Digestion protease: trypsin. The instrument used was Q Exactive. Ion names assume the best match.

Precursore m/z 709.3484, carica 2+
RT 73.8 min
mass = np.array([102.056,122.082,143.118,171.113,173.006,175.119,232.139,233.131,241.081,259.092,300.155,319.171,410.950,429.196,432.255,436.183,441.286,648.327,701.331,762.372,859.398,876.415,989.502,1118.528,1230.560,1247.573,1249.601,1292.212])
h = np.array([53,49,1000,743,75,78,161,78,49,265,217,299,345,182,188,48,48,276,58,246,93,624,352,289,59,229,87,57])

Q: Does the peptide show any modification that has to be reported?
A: No modification to report.

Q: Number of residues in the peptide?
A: The peptide is 13 residues long.

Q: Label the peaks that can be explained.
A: 102.06: immonium E, 143.12: a2, 171.11: b2, 175.12: y1, 232.14: y2, 241.08: int(EE-H2O), 259.09: int(EE), 300.16: b3, 319.17: y3, 429.20: b4, 432.26: y4, 648.33: y6, 762.37: y7, 859.40: y8-NH3, 876.42: y8, 989.50: y9, 1118.53: y10, 1230.56: y11-NH3, 1247.57: y11

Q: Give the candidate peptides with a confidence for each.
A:
* AVEELNNSELSGR [near certain]